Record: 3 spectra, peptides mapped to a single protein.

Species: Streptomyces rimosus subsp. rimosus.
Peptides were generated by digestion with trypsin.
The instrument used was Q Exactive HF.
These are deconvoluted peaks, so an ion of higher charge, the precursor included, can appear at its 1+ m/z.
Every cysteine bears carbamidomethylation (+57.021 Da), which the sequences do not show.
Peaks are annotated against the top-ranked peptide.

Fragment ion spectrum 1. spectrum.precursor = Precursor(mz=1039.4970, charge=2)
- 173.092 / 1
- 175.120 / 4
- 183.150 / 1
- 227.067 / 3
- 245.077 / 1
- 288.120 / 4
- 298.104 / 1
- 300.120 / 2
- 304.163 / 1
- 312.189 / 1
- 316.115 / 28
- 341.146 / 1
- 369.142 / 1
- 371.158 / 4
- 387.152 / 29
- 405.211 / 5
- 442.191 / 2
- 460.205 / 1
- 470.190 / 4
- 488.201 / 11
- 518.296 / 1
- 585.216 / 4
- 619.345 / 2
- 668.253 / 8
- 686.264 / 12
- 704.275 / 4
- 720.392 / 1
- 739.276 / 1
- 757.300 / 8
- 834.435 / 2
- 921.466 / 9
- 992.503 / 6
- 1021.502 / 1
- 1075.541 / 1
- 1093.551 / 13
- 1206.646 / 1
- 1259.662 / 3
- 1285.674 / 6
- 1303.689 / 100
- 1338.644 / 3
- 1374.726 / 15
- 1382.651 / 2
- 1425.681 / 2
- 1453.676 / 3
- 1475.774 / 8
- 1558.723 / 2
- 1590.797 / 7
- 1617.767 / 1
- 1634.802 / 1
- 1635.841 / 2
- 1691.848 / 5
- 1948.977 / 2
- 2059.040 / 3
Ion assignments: 175.120 is y1 +R, 304.163 is y2 +E, 405.211 is y3 +T, 518.296 is y4 +L, 619.345 is y5 +T, 720.392 is y6 +T, 834.435 is y7 +N, 921.466 is y8 +S, 992.503 is y9 +A, 1093.551 is y10 +T, 1206.646 is y11 +I, 1303.689 is y12 +P, 1374.726 is y13 +A, 1475.774 is y14 +T, 1590.797 is y15 +D, 1691.848 is y16 +T, 245.077 is b2 +(ac)-SD, 316.115 is b3 +A, 387.152 is b4 +A, 488.201 is b5 +T, 704.275 is b7 +DT, 1075.541 is y10-H2O, 1285.674 is y12-H2O, 227.067 is b2-H2O, 298.104 is b3-H2O, 369.142 is b4-H2O, 470.190 is b5-H2O, 585.216 is b6-H2O, 686.264 is b7-H2O, 757.300 is b8-H2O, 288.120 is a3, 460.205 is a5, 173.092 is internal AT
Candidates, best first:
#1 (ac)-SDAATDTAPITASNTTLTER, 0.99

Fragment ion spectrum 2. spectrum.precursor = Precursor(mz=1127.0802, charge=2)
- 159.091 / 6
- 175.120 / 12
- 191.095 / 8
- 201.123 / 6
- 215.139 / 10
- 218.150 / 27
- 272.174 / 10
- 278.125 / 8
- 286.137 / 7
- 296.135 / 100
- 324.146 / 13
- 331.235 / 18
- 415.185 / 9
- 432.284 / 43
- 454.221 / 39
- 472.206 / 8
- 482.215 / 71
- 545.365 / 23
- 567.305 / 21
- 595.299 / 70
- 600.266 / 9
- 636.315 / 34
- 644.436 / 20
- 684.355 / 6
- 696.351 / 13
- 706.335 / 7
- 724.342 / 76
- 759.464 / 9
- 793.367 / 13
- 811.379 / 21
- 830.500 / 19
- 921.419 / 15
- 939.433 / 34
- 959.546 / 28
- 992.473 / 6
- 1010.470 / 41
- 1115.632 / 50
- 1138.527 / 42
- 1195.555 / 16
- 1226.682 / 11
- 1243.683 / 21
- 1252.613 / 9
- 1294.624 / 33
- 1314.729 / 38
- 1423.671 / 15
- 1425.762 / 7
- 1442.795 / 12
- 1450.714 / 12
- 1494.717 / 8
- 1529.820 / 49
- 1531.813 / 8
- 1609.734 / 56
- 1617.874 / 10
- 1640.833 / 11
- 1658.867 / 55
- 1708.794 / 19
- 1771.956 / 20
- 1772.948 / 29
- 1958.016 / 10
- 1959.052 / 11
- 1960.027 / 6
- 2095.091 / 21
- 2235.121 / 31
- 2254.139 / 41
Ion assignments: 218.150 is y2 +AK, 331.235 is y3 +L, 432.284 is y4 +T, 545.365 is y5 +I, 644.436 is y6 +V, 759.464 is y7 +D, 830.500 is y8 +A, 959.546 is y9 +E, 1115.632 is y11 +GV, 1243.683 is y12 +Q, 1314.729 is y13 +A, 1442.795 is y14 +Q, 1529.820 is y15 +S, 1658.867 is y16 +E, 1771.956 is y17 +L, 1958.016 is y18 +W, 2095.091 is y19 +H, 296.135 is b3 +TGH, 482.215 is b4 +W, 595.299 is b5 +L, 724.342 is b6 +E, 811.379 is b7 +S, 939.433 is b8 +Q, 1010.470 is b9 +A, 1138.527 is b10 +Q, 1195.555 is b11 +G, 1294.624 is b12 +V, 1423.671 is b13 +E, 1494.717 is b14 +A, 1609.734 is b15 +D, 1708.794 is b16 +V, 201.123 is y2-NH3, 1226.682 is y12-NH3, 1425.762 is y14-NH3, 1640.833 is y16-H2O, 278.125 is b3-H2O, 706.335 is b6-H2O, 793.367 is b7-H2O, 921.419 is b8-H2O, 992.473 is b9-H2O, 454.221 is a4, 567.305 is a5, 696.351 is a6, 215.139 is internal IT, 324.146 is internal HW, 415.185 is internal VEAD, 159.091 is W immonium, 1772.948 is y17+i
Candidates, best first:
#1 TGHWLESQAQGVEADVITLAK, 0.99

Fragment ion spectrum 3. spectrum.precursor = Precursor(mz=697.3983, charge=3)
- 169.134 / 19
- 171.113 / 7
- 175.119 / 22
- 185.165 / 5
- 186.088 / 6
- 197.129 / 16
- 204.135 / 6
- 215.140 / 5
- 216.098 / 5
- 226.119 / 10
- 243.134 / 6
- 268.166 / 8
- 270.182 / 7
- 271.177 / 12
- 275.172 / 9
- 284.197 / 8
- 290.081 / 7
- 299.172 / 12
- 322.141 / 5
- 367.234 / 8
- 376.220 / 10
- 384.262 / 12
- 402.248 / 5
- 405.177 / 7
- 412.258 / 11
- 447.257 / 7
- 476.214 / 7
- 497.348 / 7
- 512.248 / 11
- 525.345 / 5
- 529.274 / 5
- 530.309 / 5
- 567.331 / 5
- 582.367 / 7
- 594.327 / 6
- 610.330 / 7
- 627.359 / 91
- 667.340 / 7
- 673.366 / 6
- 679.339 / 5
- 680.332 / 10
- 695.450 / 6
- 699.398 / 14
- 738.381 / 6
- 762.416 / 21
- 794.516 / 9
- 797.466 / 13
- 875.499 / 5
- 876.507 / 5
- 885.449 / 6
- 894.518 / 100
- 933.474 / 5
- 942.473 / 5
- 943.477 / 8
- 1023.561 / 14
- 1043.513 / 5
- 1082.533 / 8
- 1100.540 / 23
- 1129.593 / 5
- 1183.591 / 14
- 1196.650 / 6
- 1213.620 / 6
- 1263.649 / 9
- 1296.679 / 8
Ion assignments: 175.119 is y1 +R, 402.248 is y3 +VQ, 530.309 is y4 +Q, 627.359 is y5 +P, 797.466 is y7 +VA, 894.518 is y8 +P, 1023.561 is y9 +E, 1183.591 is y10 +C, 1296.679 is y11 +L, 186.088 is b3 +GAG, 299.172 is b4 +L, 412.258 is b5 +L, 525.345 is b6 +L, 582.367 is b7 +G, 695.450 is b8 +I, 794.516 is b9 +V, 610.330 is y5-NH3, 271.177 is a4, 384.262 is a5, 497.348 is a6, 169.134 is internal PV-CO, 171.113 is internal GL, 197.129 is internal PV, 226.119 is internal PQ, 268.166 is internal PVA, 270.182 is internal GIV, 284.197 is internal GLL, 290.081 is internal CE
Candidates, best first:
#1 GAGLLLGIVLCEPVAPQVQR, 0.99

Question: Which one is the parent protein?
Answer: Acetylornithine aminotransferase (argD2, A0ABY3ZAG6).

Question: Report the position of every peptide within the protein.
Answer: SDAATDTAPITASNTTLTER (2-21), TGHWLESQAQGVEADVITLAK (238-258), GAGLLLGIVLCEPVAPQVQR (338-357).

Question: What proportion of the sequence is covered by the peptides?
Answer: Of the 413 residues in the protein, the peptides cover 61, or 15%.